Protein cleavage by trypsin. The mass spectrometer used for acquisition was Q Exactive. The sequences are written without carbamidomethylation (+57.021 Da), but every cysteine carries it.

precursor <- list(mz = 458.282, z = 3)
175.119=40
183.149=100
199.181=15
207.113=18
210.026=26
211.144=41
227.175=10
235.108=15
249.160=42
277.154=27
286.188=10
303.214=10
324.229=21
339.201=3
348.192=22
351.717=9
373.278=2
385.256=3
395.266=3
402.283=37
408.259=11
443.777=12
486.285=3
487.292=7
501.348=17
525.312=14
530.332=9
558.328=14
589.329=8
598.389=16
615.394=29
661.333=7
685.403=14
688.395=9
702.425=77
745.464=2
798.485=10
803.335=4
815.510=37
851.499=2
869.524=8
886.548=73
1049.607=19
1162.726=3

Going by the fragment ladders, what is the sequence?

The precursor m/z of 458.282 at charge 3+ translates to a neutral mass of 1371.824 Da.

y series from the C-terminal end, starting value H2O + H+ (19.018):
y1 175.119: +156.101 = R
y2 303.214: +128.095 = K
y3 402.283: +99.069 = V
y4 501.348: +99.065 = V
y5 615.394: +114.046 = N
y6 702.425: +87.031 = S
y7 815.510: +113.085 = L/I
y8 886.548: +71.038 = A
y9 1049.607: +163.059 = Y
Difference between MH+ and the last y ion: 323.22 = a gap of unknown composition

Here is the b series, read from the N-terminus and starting from a proton (1.007):
b2 211.144: +210.137 = a gap that may be L/I + P (this step gives no order)
b3 324.229: +113.085 = L/I
b4 487.292: +163.063 = Y
b5 558.328: +71.036 = A

That gives <gap 210.137>LYALSNVVKR; these steps do not settle the rest. Any L could be I.

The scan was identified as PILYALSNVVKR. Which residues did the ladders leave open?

Gap 210.137 -> PI (210.137)
The whole peptide comes to 1371.824 Da, against 1371.824 measured.

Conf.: secure, 99%
Marked peaks: 175.119 y1, 303.214 y2, 402.283 y3, 501.348 y4, 615.394 y5, 702.425 y6, 351.717 y6^2, 815.510 y7, 408.259 y7^2, 886.548 y8, 443.777 y8^2, 1049.607 y9, 525.312 y9^2, 211.144 b2, 324.229 b3, 487.292 b4, 558.328 b5, 286.188 y2-NH3, 385.256 y3-NH3, 685.403 y6-NH3, 798.485 y7-NH3, 869.524 y8-NH3, 183.149 a2, 530.332 a5, 199.181 internal IL-CO, 207.113 internal YA-CO, 227.175 internal IL, 235.108 internal YA, 249.160 internal LY-CO, 277.154 internal LY, 348.192 internal LYA